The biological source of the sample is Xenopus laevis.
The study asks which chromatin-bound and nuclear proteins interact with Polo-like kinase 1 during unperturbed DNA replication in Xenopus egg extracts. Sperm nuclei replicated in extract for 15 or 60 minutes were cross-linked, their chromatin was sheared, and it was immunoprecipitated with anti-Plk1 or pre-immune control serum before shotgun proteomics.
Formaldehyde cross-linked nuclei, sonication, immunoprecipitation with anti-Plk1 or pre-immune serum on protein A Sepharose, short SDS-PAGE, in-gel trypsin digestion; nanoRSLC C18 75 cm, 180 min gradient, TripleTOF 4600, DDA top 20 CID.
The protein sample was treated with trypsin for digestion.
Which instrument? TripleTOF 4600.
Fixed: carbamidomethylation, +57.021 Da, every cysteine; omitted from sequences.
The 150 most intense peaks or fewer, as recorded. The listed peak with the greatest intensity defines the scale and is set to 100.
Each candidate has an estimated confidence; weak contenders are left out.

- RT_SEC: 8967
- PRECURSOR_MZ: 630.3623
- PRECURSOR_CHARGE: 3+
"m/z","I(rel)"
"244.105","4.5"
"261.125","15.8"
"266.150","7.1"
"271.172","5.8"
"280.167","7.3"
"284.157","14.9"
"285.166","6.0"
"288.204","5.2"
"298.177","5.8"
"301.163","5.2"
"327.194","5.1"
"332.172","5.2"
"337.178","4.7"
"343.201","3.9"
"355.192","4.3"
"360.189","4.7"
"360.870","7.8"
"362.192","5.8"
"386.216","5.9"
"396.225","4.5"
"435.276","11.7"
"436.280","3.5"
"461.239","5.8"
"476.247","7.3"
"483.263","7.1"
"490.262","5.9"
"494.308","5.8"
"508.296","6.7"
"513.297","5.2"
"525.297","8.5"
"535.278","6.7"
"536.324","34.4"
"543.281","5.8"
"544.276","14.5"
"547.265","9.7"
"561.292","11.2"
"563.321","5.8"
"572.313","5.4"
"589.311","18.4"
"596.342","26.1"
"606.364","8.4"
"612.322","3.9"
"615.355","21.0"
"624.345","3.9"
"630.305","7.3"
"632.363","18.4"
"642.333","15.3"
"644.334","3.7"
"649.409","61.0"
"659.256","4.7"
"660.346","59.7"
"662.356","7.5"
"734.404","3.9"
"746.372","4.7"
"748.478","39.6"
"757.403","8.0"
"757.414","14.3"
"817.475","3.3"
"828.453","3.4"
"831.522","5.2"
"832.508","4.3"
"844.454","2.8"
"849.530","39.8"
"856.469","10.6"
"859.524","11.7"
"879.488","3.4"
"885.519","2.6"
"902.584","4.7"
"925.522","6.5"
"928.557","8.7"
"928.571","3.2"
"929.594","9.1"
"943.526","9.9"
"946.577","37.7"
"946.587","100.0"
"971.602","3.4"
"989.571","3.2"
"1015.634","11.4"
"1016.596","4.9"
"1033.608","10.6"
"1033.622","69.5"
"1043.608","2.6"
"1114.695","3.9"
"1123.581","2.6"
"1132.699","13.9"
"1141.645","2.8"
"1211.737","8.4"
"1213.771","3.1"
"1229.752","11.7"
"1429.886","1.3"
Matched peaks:
288.204: y2 +LR
435.276: y3 +F
536.324: y4 +T
649.409: y5 +L
748.478: y6 +V
849.530: y7 +T
946.577: y8 +P
1033.608: y9 +S
1132.699: y10 +V
1229.752: y11 +P
261.125: b2 +LM(ox)
461.239: b4 +VT
589.311: b6 +GA
660.346: b7 +A
757.403: b8 +P
856.469: b9 +V
271.172: y2-NH3
831.522: y7-H2O
832.508: y7-NH3
928.557: y8-H2O
1016.596: y9-NH3
508.296: y9-H2O^2
1211.737: y11-H2O
606.364: y11-H2O^2
879.488: y17-H2O^2
596.342: b7-CH4SO
642.333: b7-H2O
1123.581: b12-H2O
624.345: precursor-H2O^3
280.167: int. PTV-H2O
298.177: int. PTV
436.280: y3 isotope
Top candidate: LM(ox)VTGAAPVSPTVLTFLR, 0.99
Molecular formula: C86H145N21O24S; Mass error: +8.4 ppm; Intensity explained: 48%; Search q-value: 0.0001; Observed mass: 1888.065 Da; Residues whose order the peaks leave open: L1-M2, V3-T4, G5-A6, L17-R18